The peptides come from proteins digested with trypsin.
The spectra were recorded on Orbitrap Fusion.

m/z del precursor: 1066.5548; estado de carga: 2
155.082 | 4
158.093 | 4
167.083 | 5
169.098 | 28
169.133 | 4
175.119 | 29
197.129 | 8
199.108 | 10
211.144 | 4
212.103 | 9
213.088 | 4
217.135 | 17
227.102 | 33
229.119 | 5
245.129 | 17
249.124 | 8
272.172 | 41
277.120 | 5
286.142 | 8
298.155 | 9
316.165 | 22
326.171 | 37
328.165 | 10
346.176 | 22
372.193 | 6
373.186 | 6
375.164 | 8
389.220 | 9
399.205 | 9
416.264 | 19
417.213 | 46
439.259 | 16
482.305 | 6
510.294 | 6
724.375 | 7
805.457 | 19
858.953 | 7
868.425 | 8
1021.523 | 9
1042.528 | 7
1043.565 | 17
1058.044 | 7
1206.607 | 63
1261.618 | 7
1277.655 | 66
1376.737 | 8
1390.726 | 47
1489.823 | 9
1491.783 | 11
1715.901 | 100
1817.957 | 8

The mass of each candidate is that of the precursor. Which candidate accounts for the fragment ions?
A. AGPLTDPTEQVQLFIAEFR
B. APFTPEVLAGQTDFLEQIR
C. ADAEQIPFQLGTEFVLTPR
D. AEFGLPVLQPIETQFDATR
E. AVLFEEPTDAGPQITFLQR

Candidate B: APFTPEVLAGQTDFLEQIR. How many b and y ions match? 1 for A, 12 for B, 2 for C, 1 for D and 2 for E.

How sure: confident, 99%
Labelled peaks: {"175.119": "y1", "416.264": "y3", "805.457": "y6", "1021.523": "y8", "1206.607": "y10", "1277.655": "y11", "1390.726": "y12", "1489.823": "y13", "1715.901": "y15", "169.098": "b2", "316.165": "b3", "417.213": "b4", "158.093": "y1-17", "298.155": "b3-18", "399.205": "b4-18", "724.375": "b7-18", "389.220": "a4", "1058.044": "precursor-17^2", "199.108": "int TP", "217.135": "int PF-28", "227.102": "int PE", "229.119": "int EV", "245.129": "int PF", "249.124": "int FT", "326.171": "int PEV", "328.165": "int PFT-18", "346.176": "int PFT", "439.259": "int PEVL", "510.294": "int PEVLA"}